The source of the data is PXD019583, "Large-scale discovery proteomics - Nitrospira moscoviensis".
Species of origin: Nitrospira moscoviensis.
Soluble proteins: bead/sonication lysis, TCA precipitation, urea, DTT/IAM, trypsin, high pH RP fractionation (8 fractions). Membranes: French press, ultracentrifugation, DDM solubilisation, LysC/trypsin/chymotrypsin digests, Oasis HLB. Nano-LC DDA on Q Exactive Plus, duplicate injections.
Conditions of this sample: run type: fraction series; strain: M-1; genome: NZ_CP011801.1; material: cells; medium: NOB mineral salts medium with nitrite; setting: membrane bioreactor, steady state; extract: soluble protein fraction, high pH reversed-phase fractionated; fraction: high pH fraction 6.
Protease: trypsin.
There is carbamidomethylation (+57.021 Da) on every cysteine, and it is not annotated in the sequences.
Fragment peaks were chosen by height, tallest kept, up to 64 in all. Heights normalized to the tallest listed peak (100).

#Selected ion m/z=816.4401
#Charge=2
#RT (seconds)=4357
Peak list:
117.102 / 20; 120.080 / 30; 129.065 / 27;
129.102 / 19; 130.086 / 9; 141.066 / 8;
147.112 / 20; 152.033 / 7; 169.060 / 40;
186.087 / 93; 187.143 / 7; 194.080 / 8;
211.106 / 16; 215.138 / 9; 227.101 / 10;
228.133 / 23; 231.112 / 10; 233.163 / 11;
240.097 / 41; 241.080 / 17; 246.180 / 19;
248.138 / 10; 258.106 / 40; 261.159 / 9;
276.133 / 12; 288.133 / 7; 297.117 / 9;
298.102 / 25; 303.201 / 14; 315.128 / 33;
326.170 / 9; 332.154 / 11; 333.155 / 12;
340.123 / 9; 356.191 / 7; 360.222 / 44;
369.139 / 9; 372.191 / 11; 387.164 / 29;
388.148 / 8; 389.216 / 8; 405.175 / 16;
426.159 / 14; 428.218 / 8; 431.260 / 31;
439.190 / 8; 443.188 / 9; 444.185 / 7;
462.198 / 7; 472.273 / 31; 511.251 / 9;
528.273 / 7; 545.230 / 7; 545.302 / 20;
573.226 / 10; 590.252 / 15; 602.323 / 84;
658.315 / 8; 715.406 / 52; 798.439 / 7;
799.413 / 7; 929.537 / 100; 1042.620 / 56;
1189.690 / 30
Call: GQEQFILTLGNAGGVK, very strong, 99%
PTMs: none
Monoisotopic mass: 1630.8679 Da
Share of listed intensity explained: 78%
Cleavages seen: 13 of 15
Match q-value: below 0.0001
From protein: Cytoskeleton protein RodZ-like C-terminal domain-containing protein (NITMOv2_3687, A0A0K2GGV8)
Protein's organism: Nitrospira moscoviensis
Assigned peaks: imm F (120.080), int AG (129.065), y1-H2O (129.102), y1-NH3 (130.086), y1 (147.112), b2-NH3 (169.060), b2 (186.087), int LT-CO (187.143), int LT (215.138), int FI-CO (233.163), int QE-H2O (240.097), y2 (246.180), int QF-CO (248.138), int QE (258.106), int FI (261.159), int QF (276.133), b3-H2O (297.117), b3-NH3 (298.102), y3 (303.201), b3 (315.128), int LGNA (356.191), y4 (360.222), int EQF-H2O (387.164), int QFI (389.216), int EQF (405.175), b4-NH3 (426.159), y5 (431.260), b4 (443.188), y6-NH3 (528.273), y6 (545.302), b5-NH3 (573.226), b5 (590.252), y7 (602.323), y8 (715.406), y9-H2O (798.439), y10 (929.537), y11 (1042.620), y12 (1189.690)